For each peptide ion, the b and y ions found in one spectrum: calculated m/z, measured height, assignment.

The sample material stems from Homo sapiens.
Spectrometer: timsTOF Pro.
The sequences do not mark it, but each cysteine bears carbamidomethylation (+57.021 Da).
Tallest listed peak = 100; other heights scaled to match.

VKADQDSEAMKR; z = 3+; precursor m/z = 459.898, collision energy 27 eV
228.17	15	b2
299.21	22	b3
303.21	62	y2
329.16	26	b6++
361.19	36	y6++
372.68	46	b7++
414.23	16	b4
418.70	69	y7++
434.25	99	y3
482.73	35	y8++
505.29	100	y4
540.24	94	y9++
542.29	40	b5
575.76	15	y10++
634.33	33	y5
639.81	59	y11++
657.32	39	b6
721.37	84	y6
744.35	22	b7
836.39	61	y7
873.39	33	b8
964.45	7	y8
1079.48	7	y9
1150.52	25	y10

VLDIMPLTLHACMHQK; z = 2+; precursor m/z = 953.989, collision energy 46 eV
275.17	22	y2
328.19	100	b3
412.23	19	y3
441.27	70	b4
543.27	20	y4
572.31	47	b5
669.36	50	b6
703.30	22	y5
774.34	12	y6
911.40	9	y7
996.58	19	b9
1125.53	12	y9
1133.64	20	b10
1238.61	22	y10
1335.67	10	y11
1466.71	18	y12

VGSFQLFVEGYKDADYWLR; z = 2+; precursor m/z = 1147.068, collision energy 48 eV
632.34	43	b6
637.35	100	y4
752.37	47	y5
779.41	72	b7
823.41	31	y6
878.48	25	b8
1007.52	68	b9
1064.54	12	b10
1286.62	83	y10
1355.70	28	b12

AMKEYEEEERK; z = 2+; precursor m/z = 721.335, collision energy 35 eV
303.21	29	y2
331.18	100	b3
432.26	61	y3
460.22	76	b4
561.30	23	y4
623.29	52	b5
690.34	25	y5
752.33	20	b6
819.38	62	y6
982.45	71	y7
1111.49	23	y8

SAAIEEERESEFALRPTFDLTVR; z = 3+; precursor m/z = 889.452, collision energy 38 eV
274.19	44	y2
472.24	51	b5
488.32	100	y4
616.28	32	b11++
718.41	92	y12++
782.93	37	y13++
948.51	30	y8
958.97	30	b17++
969.02	13	y16++
1090.02	34	b19++
1231.54	28	b11
1246.62	27	b22++

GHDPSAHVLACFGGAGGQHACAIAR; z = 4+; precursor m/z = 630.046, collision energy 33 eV
246.16	19	y2
310.11	29	b3
351.65	30	b7++
401.19	100	b8++
430.28	78	y4
492.25	41	y9++
520.76	52	y10++
565.24	20	b6
573.26	43	b11++
590.31	43	y5
613.30	51	y13++
646.80	19	b12++
661.35	53	y6
675.31	81	b13++
686.83	32	y14++
702.30	8	b7
766.85	48	y15++
767.85	44	b16++
798.40	45	y7
801.36	29	b8
802.36	35	y16++
858.91	18	y17++
914.45	21	b9
983.48	33	y9
1040.51	30	y10
1168.56	8	y12
1225.59	50	y13

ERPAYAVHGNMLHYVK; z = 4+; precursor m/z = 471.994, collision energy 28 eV
246.18	20	y2
286.15	17	b2
344.67	18	b6++
394.21	35	b7++
409.24	19	y3
454.24	45	b4
462.74	51	b8++
481.25	21	y8++
491.25	20	b9++
546.30	60	y4
548.27	100	b10++
549.78	10	y9++
599.31	12	y10++
613.79	34	b11++
617.30	54	b5
659.39	25	y5
670.33	22	b12++
688.34	52	b6
716.36	33	y12++
738.86	7	b13++
787.41	40	b7
790.43	9	y6
800.41	16	y14++
924.47	11	b8
961.49	9	y8
981.49	13	b9
1098.55	22	y9
1339.66	4	b12

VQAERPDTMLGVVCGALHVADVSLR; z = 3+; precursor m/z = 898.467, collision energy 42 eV
228.13	19	b2
288.20	20	y2
299.17	12	b3
375.24	22	y3
448.75	79	y8++
474.30	71	y4
505.29	35	y9++
514.75	26	b9++
540.81	26	y10++
569.32	28	y11++
571.29	51	b10++
584.32	21	b5
589.33	53	y5
599.80	100	b11++
649.33	66	b12++
649.34	40	y12++
660.37	51	y6
698.87	32	b13++
698.87	61	y13++
748.41	26	y14++
759.44	85	y7
776.92	25	y15++
778.88	26	b14++
796.39	11	b7
833.46	10	y16++
842.91	17	b16++
896.49	68	y8
897.44	30	b8
898.98	16	y17++
899.45	11	b17++
967.98	27	b18++
1009.58	18	y9
1017.52	23	b19++
1028.48	10	b9
1053.04	33	b20++
1055.54	23	y20++
1080.62	5	y10
1110.55	56	b21++
1137.64	5	y11
1141.57	11	b10
1160.08	12	b22++
1198.59	10	b11
1203.60	12	b23++
1233.63	22	y23++
1260.14	23	b24++
1297.66	5	b12
1297.66	35	y24++
1297.67	24	y12
1396.74	5	y13
1552.83	33	y15

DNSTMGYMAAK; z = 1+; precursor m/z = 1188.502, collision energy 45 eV
230.08	88	b2
420.23	100	y4
549.20	69	b5
583.29	60	y5
606.22	38	b6
640.31	35	y6
769.28	18	b7
771.35	46	y7
872.40	19	y8
900.32	65	b8
971.36	29	b9
1042.40	32	b10
1073.48	38	y10

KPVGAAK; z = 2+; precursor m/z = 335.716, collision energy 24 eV
289.19	36	y3
346.21	68	y4
445.28	23	y5
453.28	23	b5
524.32	16	b6
542.33	100	y6

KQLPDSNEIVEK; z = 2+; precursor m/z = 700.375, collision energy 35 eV
257.16	81	b2
276.16	42	y2
370.24	100	b3
375.22	11	y3
467.30	67	b4
488.31	12	y4
582.32	47	b5
617.35	52	y5
669.36	25	b6
731.39	40	y6
783.40	41	b7
818.43	49	y7
912.44	24	b8
933.45	72	y8
1025.53	24	b9
1030.51	88	y9
1124.59	50	b10
1143.59	51	y10
1253.64	11	b11
1271.65	38	y11

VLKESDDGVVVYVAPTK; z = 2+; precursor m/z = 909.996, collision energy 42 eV
248.16	50	y2
345.21	100	y3
470.30	85	b4
557.33	39	b5
672.36	69	b6
678.38	41	y6
787.38	76	b7
876.52	20	y8
943.47	70	b9
1032.61	37	y10
1262.66	59	y12
1606.83	50	y15

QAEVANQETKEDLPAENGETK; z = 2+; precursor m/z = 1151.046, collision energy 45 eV
428.21	100	b4
499.25	50	b5
548.27	21	y5
613.29	36	b6
677.31	23	y6
845.40	41	y8
870.40	20	b8
958.48	41	y9
1073.51	39	y10
1228.58	71	b11
1456.69	18	b13